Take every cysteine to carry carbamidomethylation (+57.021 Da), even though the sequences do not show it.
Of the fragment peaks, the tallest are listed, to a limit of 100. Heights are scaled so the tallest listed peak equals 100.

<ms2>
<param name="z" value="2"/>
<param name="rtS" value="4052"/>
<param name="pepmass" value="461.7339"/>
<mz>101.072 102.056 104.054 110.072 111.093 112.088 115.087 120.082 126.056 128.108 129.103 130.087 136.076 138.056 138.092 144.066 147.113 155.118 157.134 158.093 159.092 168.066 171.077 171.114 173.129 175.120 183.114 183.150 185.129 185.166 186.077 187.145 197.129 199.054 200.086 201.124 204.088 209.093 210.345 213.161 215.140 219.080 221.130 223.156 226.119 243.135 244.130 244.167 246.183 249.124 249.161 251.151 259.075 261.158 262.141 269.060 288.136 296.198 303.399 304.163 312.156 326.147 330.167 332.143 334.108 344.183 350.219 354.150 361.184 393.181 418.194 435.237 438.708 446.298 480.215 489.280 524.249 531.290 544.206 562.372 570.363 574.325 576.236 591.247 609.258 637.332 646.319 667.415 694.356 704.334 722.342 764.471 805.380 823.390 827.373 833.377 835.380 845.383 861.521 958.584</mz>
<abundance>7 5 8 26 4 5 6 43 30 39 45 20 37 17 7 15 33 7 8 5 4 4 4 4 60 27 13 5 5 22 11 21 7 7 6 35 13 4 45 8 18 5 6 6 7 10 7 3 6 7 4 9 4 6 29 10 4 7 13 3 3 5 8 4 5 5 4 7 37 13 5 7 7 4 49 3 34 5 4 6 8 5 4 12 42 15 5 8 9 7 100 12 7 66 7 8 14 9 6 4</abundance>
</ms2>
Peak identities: {"y1": 147.113, "y2": 262.141, "y3": 393.181, "y4": 480.215, "y5": 609.258, "y6": 722.342, "y7": 823.390, "b2": 201.124, "y1-H2O": 129.103, "y1-NH3": 130.087, "y2-H2O": 244.130, "y5-H2O": 591.247, "y6-H2O": 704.334, "y7-H2O": 805.380, "b2-H2O": 183.114, "b3-H2O": 296.198, "a2": 173.129, "int LES-H2O": 312.156, "int LES": 330.167, "int SMD": 334.108, "int TLE": 344.183, "E immonium": 102.056, "M immonium": 104.054}
ID: VTLESMDK 99%
Modified residues: none
Formula: C38H67N9O15S
Theoretical neutral mass: 921.4477 Da
Bond coverage: 7 of 7
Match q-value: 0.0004
Protein match: Calcium uniporter protein, mitochondrial (MCU, Q8IQ70)
Species: Drosophila melanogaster
Precursor neutral mass: 921.453 Da

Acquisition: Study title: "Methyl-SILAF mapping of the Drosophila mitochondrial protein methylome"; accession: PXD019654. The sample comes from Drosophila melanogaster. The proteins underwent trypsin digestion. Fragmentation: HCD.